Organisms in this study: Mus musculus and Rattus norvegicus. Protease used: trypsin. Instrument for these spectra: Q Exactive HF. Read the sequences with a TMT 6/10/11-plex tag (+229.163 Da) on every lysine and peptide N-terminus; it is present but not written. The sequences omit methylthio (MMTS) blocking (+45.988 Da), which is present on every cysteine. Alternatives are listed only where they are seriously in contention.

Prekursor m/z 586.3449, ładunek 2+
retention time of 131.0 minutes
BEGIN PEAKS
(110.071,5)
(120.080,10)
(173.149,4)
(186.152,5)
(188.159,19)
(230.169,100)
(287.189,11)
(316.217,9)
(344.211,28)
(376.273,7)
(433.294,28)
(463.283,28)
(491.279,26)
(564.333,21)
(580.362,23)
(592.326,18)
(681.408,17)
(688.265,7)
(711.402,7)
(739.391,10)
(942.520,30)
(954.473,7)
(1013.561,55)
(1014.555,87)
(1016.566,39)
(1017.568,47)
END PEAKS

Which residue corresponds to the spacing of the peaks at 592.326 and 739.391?
For a gap of 147.065, the match is phenylalanine (F), with residue mass 147.068.

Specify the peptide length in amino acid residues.
Peptide length = 7 residues.

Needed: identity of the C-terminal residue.
K, that is, lysine.

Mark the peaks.
120.080 = Imm-F, 230.169 = intact tag, 287.189 = b1, 316.217 = a2, 344.211 = b2, 376.273 = y1, 433.294 = y2, 463.283 = a3, 491.279 = b3, 564.333 = a4, 580.362 = y3, 592.326 = b4, 681.408 = y4, 711.402 = a5, 739.391 = b5

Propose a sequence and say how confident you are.
GGFTFGK (99%)

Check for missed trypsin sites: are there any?
No missed cleavages.

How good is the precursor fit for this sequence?
With a calculated m/z of 586.3474, the error comes to -4.3 ppm.

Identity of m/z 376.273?
The ion at m/z 376.273 is y1, corresponding to the last residue (K), charge 1+.